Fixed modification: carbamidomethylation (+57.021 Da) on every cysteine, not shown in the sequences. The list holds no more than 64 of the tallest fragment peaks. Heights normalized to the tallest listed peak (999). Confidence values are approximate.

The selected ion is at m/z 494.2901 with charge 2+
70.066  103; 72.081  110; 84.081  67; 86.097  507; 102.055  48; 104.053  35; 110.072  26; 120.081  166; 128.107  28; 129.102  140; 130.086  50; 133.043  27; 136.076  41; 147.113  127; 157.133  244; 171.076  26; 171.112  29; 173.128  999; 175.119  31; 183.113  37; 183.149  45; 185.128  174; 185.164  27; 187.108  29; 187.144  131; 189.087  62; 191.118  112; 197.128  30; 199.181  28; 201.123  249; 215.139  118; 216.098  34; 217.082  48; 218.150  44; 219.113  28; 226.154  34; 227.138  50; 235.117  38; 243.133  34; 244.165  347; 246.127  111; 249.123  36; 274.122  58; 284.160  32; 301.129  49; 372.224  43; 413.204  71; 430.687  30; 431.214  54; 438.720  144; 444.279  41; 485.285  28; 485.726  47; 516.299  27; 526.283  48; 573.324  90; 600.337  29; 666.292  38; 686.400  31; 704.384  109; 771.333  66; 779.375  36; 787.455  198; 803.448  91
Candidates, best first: {"SITLESIPK": "99%"}
Formula: C44H78N10O15 | Precursor error: +0.8 ppm | Cleavages seen: 5 of 8 | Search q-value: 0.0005 | Order not shown by the fragments: S1-I2, T3-L4, S6-I7
Assignments: 70.066 = imm. P; 84.081 = imm. K-NH3; 86.097 = imm. L/I; 102.055 = imm. E; 129.102 = y1-H2O; 130.086 = y1-NH3; 147.113 = y1; 173.128 = a2; 183.113 = b2-H2O; 187.144 = internal IT-CO; 189.087 = internal ES-CO; 197.128 = internal IT-H2O; 201.123 = b2; 215.139 = internal IT; 217.082 = internal ES; 226.154 = y2-H2O; 227.138 = y2-NH3; 243.133 = internal LE; 244.165 = y2; 284.160 = b3-H2O; 431.214 = internal TLES; 444.279 = y4; 485.285 = parent-H2O 2+; 526.283 = b5-H2O; 573.324 = y5; 787.455 = y7

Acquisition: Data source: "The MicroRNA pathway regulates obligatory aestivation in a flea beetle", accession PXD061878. The sample originates from Psylliodes chrysocephalus. Sample conditions: material: whole body, adult females (pool of 4). Cleaved with trypsin. Instrument: Q Exactive, HCD.